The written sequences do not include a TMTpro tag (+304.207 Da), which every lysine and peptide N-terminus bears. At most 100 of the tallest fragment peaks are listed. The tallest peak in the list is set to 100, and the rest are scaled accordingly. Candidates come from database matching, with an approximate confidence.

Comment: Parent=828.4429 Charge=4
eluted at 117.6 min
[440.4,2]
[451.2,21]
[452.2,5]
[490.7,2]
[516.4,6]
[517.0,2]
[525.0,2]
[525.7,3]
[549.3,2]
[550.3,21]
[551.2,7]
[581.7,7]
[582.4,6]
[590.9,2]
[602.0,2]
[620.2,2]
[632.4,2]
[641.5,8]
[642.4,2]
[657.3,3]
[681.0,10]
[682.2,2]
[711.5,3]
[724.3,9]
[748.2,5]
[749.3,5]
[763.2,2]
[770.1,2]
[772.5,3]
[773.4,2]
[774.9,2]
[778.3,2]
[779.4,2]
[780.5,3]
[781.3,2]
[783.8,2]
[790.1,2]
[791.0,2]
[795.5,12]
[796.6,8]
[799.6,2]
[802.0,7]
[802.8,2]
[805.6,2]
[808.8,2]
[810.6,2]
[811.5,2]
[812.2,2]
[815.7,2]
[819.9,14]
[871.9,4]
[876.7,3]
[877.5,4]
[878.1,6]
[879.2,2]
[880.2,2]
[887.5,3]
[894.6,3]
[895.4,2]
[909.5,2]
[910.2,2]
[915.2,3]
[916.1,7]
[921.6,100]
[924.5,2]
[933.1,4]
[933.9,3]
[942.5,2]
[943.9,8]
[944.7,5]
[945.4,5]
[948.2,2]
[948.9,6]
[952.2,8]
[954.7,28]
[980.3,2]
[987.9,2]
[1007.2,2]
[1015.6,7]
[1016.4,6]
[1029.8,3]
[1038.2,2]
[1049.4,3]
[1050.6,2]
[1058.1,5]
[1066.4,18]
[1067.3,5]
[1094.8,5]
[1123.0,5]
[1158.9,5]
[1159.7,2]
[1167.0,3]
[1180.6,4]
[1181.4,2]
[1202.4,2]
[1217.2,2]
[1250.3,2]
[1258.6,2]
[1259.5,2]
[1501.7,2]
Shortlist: unknown

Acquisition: Species: Homo sapiens. The study examines how the acetyltransferase KAT8 acts within the NSL and MSL complexes in human cells. For this interactome part, FLAG-tagged NSL complex members (KANSL2, KANSL3, KAT8) were immunoprecipitated from THP-1 cells and compared with parental THP-1 cells, four replicates each, multiplexed with TMTpro. Sample details: strain: THP-1; material: cells, anti-FLAG immunoprecipitate; treatment: anti-FLAG pull-down; mixed bait: parental, FLAG-KANSL2, FLAG-KANSL3, FLAG-KAT8. Protease used: trypsin. The measurements used Orbitrap Fusion Lumos as the mass spectrometer and CID for fragmentation. Expect fragment mass errors of up to 0.5 m/z.